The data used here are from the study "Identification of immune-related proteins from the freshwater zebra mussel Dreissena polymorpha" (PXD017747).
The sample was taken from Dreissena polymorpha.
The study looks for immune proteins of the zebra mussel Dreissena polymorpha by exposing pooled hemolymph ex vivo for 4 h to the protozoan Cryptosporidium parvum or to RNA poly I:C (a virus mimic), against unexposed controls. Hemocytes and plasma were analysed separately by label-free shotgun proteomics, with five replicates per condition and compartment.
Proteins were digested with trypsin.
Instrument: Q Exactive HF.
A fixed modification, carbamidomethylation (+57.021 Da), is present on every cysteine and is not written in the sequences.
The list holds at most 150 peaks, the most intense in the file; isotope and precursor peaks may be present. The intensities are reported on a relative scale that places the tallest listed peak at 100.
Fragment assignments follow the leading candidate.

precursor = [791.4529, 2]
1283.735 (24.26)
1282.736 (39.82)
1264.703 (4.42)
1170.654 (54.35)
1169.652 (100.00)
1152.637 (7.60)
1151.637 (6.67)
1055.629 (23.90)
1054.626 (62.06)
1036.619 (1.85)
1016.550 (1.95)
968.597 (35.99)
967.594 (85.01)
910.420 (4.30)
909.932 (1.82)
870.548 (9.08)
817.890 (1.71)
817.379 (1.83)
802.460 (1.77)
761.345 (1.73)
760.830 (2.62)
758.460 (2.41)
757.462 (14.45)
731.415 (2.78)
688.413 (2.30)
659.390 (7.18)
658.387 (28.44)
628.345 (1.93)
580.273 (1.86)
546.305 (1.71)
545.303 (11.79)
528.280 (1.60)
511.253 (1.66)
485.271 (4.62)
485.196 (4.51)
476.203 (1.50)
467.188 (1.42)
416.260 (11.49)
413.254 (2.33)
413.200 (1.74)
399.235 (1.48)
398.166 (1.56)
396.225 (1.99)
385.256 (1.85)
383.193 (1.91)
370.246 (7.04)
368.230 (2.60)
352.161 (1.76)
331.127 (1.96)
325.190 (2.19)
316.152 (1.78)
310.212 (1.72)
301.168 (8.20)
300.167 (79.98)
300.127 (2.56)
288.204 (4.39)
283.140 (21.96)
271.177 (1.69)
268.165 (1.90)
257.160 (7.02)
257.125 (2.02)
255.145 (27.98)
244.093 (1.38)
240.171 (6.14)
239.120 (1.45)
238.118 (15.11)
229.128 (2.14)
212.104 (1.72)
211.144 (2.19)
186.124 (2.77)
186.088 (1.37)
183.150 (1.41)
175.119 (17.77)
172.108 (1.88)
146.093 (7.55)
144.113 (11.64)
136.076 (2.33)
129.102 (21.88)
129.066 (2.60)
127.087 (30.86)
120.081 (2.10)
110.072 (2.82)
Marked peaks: 175.119 y1 +R | 288.204 y2 +L | 416.260 y3 +Q | 545.303 y4 +E | 658.387 y5 +L | 757.462 y6 +V | 870.548 y7 +L | 967.594 y8 +P | 1054.626 y9 +S | 1169.652 y10 +D | 1282.736 y11 +I | 129.066 b2 +AG | 300.167 b3 +K[Carbamyl] | 413.254 b4 +I | 528.280 b5 +D | 271.177 y2-NH3 | 399.235 y3-NH3 | 1036.619 y9-H2O | 1151.637 y10-H2O | 1152.637 y10-NH3 | 283.140 b3-NH3 | 396.225 b4-NH3 | 511.253 b5-NH3 | 385.256 a4 | 183.150 internal PL-CO | 211.144 internal PL | 229.128 internal GK[Carbamyl] | 310.212 internal PLV | 316.152 internal IDS | 413.200 internal IDSP | 301.168 b3 M+1 | 546.305 y4 M+1 | 659.390 y5 M+1 | 758.460 y6 M+1 | 968.597 y8 M+1 | 1055.629 y9 M+1 | 1170.654 y10 M+1 | 1283.735 y11 M+1
Match: AGK[Carbamyl]IDSPLVLEQLR - 90%
Modifications: carbamylation on K3
Formula: C69H120N20O22
Calculated mass: 1580.8886 Da
Intensity explained: 76%
Bonds covered: 12 of 13
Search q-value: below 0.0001
Protein: Myosin motor domain-containing protein (DPMN_026642, A0A9D4RDQ0)
Protein positions: 580-593
Residues the ladder does not order: A1-G2